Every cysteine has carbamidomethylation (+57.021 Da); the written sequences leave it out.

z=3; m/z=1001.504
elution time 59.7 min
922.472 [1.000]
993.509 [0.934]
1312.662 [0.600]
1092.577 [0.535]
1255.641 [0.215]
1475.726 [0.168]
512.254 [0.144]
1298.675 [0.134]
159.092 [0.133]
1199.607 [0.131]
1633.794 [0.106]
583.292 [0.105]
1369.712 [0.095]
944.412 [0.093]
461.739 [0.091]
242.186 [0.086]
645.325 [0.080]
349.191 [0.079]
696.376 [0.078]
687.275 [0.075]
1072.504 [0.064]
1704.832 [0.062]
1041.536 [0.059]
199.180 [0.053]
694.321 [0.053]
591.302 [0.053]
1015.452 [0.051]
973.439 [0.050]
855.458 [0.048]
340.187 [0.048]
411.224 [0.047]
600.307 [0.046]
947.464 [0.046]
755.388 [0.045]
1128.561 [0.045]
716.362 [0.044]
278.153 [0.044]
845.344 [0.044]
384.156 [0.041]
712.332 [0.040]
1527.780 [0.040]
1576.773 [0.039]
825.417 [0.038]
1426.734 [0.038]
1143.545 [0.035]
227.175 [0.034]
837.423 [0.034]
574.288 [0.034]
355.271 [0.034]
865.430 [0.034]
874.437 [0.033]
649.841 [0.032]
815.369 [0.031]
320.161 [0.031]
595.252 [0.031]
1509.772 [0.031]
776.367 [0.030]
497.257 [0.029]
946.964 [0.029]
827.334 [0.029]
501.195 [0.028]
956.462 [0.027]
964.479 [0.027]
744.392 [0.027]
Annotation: 278.153 is y2 | 349.191 is y3 | 512.254 is y4 | 583.292 is y5 | 696.376 is y6 | 825.417 is y7 | 922.472 is y8 | 461.739 is y8++ | 993.509 is y9 | 497.257 is y9++ | 1092.577 is y10 | 1255.641 is y11 | 1312.662 is y12 | 1475.726 is y13 | 1576.773 is y14 | 1633.794 is y15 | 1704.832 is y16 | 227.175 is b2 | 355.271 is b3 | 855.458 is b8 | 1041.536 is b9 | 1128.561 is b10 | 1199.607 is b11 | 600.307 is b11++ | 1298.675 is b12 | 649.841 is b12++ | 1369.712 is b13 | 1426.734 is b14 | 1527.780 is b15 | 874.437 is b17++ | 591.302 is b11-H2O++ | 1509.772 is b15-H2O | 755.388 is b15-H2O++ | 865.430 is b17-H2O++ | 946.964 is b18-H2O++ | 199.180 is a2 | 242.186 is internal LK | 320.161 is internal GYV | 340.187 is internal PEL | 384.156 is internal YGY | 411.224 is internal APEL | 501.195 is internal PDSSN | 574.288 is internal PELAY | 645.325 is internal PELAYA | 687.275 is internal PDSSNW | 159.092 is imm W | 947.464 is b18-H2O++ isotope
Peptide: LLKPDSSNWSAVAGTYGYVAPELAYAMK, 99%
Modifications: none; Molecular formula: C138H208N32O41S; Calculated mass: 3001.4895 Da; Observed mass: 3001.490 Da; Order taken from the database: P4-N8, M27-K28

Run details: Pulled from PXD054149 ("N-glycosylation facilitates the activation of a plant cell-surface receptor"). The sample was sourced from Arabidopsis thaliana. Experimental condition: material: seedlings, MIK2-HA gel band; genotype: 35S::MIK2-HA overexpression; time: 2 weeks; medium: 1/2 MS plates; extract: anti-HA immunoprecipitation, in-gel trypsin digest. The enzyme used for digestion was trypsin. Data were collected with HCD fragmentation on Orbitrap Fusion Lumos.